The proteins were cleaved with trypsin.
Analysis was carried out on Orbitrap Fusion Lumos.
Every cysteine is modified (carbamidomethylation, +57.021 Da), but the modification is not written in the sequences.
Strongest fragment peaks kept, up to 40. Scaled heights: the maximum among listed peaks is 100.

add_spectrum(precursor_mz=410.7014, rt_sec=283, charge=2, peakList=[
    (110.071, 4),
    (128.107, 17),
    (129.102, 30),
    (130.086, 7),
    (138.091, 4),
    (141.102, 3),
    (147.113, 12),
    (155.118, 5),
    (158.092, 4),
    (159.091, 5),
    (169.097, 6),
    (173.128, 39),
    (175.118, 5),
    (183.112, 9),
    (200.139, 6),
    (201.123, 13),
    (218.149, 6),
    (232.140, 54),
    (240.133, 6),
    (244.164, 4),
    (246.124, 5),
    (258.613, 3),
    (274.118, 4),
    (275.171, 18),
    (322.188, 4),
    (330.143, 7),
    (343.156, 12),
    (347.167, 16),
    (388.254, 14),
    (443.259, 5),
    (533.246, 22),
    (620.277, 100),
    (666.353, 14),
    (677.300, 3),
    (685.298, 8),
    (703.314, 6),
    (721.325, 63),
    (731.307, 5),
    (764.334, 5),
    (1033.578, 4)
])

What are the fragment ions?
158.092 (y1-NH3), 159.091 (imm. W), 173.128 (a2), 175.118 (y1), 183.112 (b2-H2O), 201.123 (b2), 232.140 (y2), 246.124 (int. SW-CO), 258.613 (y4-NH3²⁺), 274.118 (int. SW), 330.143 (y3-NH3), 347.167 (y3), 533.246 (y4), 620.277 (y5), 703.314 (y6-H2O), 721.325 (y6)

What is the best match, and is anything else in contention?
VTSWDGR
ID confidence: confident